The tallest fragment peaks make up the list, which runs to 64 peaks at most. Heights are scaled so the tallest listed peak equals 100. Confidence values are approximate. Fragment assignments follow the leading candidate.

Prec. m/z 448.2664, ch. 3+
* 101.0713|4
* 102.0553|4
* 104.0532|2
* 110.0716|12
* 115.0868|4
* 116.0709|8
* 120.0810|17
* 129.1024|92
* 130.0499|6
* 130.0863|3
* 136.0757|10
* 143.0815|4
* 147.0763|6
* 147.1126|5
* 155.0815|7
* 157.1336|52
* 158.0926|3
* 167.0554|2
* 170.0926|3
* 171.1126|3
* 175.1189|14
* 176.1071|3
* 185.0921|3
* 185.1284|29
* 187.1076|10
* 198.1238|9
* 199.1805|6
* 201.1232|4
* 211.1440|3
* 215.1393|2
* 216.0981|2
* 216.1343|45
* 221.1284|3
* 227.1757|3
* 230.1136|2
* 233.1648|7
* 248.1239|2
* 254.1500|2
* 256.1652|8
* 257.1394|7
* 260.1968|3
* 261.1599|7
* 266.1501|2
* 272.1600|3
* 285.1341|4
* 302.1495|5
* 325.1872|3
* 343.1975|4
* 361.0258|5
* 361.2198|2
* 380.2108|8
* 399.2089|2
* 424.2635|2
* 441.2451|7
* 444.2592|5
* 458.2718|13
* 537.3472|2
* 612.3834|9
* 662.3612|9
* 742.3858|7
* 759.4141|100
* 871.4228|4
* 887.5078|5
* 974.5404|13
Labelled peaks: y1 +R (175.1189) | y3 +SV (361.2198) | y4 +P (458.2718) | y6 +GF (662.3612) | y7 +P (759.4141) | y7(2+) (380.2108) | y8 +K (887.5078) | y8(2+) (444.2592) | y9 +S (974.5404) | b2 +IA (185.1284) | b3 +A (256.1652) | y1-17 (158.0926) | y4-17 (441.2451) | y4-17(2+) (221.1284) | y7-17 (742.3858) | a2 (157.1336) | int AA-28 (115.0868) | int AA (143.0815) | int PG (155.0815) | int PS (185.0921) | int SV (187.1076) | int SK-18 (198.1238) | int IS (201.1232) | int SK (216.1343) | int AIS-18 (254.1500) | int AIS (272.1600) | int PGF (302.1495) | int AAIS (343.1975) | immonium F (120.0810)
Proposed peptide: IAAISKPGFPSVR (prob. 99%)
PTMs: none
Calculated monoisotopic mass: 1341.7769 Da
Precursor error: +0.4 ppm
Intensity explained: 62%
Bonds covered: 9 of 12
Neutral mass: 1341.777 Da
Specificity: one end was not made by the enzyme

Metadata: Origin (species): Synechococcus elongatus PCC 7942 = FACHB-805. Digestion enzyme: trypsin. Measurements were performed with Q Exactive as the instrument.